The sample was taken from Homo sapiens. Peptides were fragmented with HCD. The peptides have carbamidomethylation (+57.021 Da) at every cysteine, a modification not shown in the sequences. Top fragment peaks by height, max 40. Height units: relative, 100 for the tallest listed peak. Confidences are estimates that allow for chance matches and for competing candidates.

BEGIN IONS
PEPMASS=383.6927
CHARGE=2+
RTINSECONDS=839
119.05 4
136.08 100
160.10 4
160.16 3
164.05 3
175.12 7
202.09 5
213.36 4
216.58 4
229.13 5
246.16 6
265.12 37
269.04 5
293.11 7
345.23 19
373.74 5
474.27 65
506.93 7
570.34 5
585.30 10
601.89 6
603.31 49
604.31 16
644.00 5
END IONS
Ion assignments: 136.08 = immonium Y | 175.12 = y1 | 229.13 = y2-NH3 | 246.16 = y2 | 265.12 = a2 | 293.11 = b2 | 345.23 = y3 | 474.27 = y4 | 585.30 = y5-H2O | 603.31 = y5
Leading candidate: YEEVAR
Assignment confidence: 99%
Intensity explained: 80%; Measured neutral mass: 765.371 Da